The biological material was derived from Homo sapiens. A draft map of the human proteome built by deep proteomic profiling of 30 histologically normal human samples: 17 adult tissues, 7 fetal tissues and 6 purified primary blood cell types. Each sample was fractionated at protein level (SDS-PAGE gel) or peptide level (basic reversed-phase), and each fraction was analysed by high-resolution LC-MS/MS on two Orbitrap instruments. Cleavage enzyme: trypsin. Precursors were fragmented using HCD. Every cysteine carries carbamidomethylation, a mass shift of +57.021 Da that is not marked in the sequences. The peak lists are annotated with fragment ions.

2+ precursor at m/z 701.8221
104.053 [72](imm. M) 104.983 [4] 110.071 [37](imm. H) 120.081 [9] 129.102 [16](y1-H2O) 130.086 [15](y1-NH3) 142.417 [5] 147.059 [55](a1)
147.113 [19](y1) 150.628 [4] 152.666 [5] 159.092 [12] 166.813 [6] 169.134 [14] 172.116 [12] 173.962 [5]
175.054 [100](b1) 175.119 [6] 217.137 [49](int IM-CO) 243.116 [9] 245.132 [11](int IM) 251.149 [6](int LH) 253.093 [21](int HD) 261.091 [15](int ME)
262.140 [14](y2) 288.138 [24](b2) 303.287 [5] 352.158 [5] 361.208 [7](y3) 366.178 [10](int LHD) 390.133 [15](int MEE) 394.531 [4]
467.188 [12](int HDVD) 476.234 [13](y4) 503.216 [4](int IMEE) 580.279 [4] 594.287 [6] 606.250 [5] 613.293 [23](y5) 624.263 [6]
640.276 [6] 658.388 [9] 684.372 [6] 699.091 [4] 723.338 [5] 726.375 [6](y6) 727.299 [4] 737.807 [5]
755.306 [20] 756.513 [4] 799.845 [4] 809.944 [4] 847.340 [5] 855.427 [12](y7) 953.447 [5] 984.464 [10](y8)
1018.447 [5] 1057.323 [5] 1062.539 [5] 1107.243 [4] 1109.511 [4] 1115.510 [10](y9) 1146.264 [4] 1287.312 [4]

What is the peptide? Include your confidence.
  (+43.01)-MIMEELHDVDK (0.99)

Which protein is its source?
Vacuolar protein sorting-associated protein 41 homolog (VPS41, P49754), residues 672 to 682.

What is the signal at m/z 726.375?
m/z 726.375 is assigned as y6, that is, the last 6 residues (LHDVDK), charge 1+.

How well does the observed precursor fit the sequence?
A theoretical m/z of 701.8207 puts the error at +2.0 ppm.

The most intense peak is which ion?
The identity of the m/z 175.054 peak is b1: the first residue (M), charge 1+.